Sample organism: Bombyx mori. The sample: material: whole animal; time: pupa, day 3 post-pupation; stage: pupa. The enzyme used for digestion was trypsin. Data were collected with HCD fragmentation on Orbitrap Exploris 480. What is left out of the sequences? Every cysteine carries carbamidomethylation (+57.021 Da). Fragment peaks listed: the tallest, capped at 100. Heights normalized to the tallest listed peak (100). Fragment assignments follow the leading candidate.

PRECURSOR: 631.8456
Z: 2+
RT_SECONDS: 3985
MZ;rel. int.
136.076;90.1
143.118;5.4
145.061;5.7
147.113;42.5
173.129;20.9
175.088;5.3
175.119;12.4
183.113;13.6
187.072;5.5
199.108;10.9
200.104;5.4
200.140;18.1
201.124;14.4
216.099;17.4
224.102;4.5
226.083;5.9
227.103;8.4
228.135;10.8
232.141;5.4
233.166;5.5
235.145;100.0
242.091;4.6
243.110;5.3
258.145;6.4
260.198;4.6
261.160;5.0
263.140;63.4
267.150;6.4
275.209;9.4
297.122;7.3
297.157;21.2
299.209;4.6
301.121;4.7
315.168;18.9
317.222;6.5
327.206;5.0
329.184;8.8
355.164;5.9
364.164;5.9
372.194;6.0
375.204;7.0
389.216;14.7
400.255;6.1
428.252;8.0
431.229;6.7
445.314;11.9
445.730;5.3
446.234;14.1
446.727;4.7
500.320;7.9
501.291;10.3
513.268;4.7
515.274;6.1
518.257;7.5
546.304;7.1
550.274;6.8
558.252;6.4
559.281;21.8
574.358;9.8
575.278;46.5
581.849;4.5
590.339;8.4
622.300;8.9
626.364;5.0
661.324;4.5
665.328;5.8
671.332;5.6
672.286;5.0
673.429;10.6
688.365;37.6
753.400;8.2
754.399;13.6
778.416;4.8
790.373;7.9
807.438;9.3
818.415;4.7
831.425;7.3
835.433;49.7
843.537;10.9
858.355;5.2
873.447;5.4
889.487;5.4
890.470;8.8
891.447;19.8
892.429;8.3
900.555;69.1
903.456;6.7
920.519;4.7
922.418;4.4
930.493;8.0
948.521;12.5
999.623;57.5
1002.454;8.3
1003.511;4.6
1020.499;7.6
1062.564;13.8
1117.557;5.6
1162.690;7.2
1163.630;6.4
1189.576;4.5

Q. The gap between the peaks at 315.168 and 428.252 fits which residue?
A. The interval measures 113.084 and matches leucine or isoleucine (L/I), residue mass 113.084.

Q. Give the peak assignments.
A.
147.11,y1
389.22,y3
518.26,y4
575.28,y5
688.37,y6
835.43,y7
948.52,y8
1062.56,y9
201.12,b2
315.17,b3
428.25,b4
258.15,y2-NH3
558.25,y5-NH3
671.33,y6-NH3
818.42,y7-NH3
183.11,b2-H2O
297.16,b3-H2O
173.13,a2
400.26,a4
329.18,internal TNL
375.20,internal NLF

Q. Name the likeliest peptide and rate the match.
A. VTNLFIGENQK (prob. 90%)

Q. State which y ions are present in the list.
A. y1, y3, y4, y5, y6, y7, y8 and y9.